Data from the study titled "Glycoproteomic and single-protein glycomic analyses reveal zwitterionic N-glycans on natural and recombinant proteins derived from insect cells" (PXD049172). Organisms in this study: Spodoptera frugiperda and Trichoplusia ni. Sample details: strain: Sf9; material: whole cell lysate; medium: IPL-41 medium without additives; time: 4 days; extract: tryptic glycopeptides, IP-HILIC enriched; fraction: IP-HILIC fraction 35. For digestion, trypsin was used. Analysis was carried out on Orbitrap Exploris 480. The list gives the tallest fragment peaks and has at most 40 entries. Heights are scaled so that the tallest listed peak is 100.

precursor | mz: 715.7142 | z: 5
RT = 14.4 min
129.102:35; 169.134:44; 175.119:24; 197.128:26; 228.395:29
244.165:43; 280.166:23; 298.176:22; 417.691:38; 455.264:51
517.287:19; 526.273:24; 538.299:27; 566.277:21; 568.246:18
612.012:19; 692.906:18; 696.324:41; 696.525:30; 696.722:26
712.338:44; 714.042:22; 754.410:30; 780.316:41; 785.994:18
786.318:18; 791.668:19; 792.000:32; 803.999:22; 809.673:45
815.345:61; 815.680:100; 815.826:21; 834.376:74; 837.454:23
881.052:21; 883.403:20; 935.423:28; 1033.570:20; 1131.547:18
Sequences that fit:
* RSGPGAAN[Deamidated]GNHDGHDDAKNQENEAPVTPT[Phospho]TPNPK - 90%
Mods: deamidation on N8 and phosphorylation on T29
Monoisotopic mass: 3573.5506 Da
Mass error: -4.5 ppm
Intensity explained: 71%
Neutral mass: 3573.535 Da
Residues whose order the peaks leave open: R1-A6, A7-N8, G9-N10, H11-D12, G13-D16, K18-E23, P25-V26, P28-T30, P31-N32, P33-K34
Labelled peaks:
129.102 → y1-H2O
169.134 → internal-PV-CO
197.128 → internal-PV
244.165 → y2
280.166 → internal-PVT-H2O
298.176 → internal-PVT
417.691 → y7 2+
455.264 → y4
517.287 → y10-H3PO4 2+
526.273 → b6
538.299 → y5-H2O
566.277 → y10 2+
568.246 → b12 2+
712.338 → b8
780.316 → b16 2+
791.668 → b23 3+
792.000 → b23 3+ iso1
815.345 → b24 3+
815.680 → b24 3+ iso1
815.826 → b17 2+
834.376 → y7
837.454 → y8-H3PO4
883.403 → b10
935.423 → y8
1033.570 → y10-H3PO4
1131.547 → y10